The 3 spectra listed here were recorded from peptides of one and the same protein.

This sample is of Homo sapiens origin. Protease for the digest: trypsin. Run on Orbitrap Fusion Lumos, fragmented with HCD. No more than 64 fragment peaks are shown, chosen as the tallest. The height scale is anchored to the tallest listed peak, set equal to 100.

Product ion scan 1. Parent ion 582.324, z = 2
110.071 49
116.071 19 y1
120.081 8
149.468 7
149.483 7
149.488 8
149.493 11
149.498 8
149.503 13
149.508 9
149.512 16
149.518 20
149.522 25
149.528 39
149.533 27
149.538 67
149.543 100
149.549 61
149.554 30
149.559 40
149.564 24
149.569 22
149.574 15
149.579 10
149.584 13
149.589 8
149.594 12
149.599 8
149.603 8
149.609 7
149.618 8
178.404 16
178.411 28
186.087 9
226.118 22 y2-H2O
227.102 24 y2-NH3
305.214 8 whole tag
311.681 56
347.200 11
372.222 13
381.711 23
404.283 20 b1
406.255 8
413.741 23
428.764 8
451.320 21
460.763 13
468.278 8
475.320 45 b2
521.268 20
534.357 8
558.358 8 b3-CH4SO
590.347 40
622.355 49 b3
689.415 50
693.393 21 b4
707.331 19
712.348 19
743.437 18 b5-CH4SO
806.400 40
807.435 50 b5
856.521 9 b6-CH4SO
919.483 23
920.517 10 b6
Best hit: [+304.2071]-VAM[+15.9949]ANIQP (confidence 0.99)

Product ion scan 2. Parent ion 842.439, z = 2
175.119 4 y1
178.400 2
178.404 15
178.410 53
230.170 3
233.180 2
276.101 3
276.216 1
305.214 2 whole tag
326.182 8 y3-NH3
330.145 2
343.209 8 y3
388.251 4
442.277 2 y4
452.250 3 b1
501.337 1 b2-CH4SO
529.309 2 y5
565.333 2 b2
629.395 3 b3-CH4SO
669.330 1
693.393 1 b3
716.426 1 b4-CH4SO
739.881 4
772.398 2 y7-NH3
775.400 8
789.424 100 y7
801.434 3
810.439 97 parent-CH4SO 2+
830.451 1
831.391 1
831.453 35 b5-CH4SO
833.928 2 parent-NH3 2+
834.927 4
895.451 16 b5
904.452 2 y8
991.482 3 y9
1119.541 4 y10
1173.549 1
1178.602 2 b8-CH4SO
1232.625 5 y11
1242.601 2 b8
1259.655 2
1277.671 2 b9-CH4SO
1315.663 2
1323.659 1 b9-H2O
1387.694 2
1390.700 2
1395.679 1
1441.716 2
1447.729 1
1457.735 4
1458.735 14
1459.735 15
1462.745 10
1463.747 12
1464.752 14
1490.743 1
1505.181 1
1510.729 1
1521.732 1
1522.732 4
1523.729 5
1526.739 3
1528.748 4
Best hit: [+304.2071]-M[+15.9949]LQSDPYSVPAR (confidence 0.99)

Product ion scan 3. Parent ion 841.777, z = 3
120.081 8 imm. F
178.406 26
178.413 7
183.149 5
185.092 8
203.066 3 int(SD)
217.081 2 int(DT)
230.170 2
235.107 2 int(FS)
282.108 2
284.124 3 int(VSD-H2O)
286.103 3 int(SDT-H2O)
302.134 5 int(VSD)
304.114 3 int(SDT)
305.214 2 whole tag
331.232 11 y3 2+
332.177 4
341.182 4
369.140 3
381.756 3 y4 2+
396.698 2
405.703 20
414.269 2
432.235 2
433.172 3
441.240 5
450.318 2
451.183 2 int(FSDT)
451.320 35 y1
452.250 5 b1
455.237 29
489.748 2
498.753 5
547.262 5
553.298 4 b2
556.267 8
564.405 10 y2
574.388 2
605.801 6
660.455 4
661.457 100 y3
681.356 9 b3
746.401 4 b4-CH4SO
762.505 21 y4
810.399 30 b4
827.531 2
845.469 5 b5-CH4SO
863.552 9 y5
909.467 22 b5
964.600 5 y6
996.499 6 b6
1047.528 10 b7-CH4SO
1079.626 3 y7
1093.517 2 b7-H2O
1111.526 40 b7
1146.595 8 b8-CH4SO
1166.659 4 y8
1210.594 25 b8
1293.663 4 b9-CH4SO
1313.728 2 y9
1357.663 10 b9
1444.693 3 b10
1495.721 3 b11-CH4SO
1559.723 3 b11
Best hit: [+304.2071]-M[+15.9949]TQEVSDVFSDTTTPIK[+304.2071] (confidence 0.99)

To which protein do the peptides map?
Vinculin (VCL, P18206).

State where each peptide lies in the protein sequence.
MLQSDPYSVPAR (94-105), MTQEVSDVFSDTTTPIK (591-607), VAMANIQP (739-746).

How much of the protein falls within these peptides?
3% (37 of 1134 residues).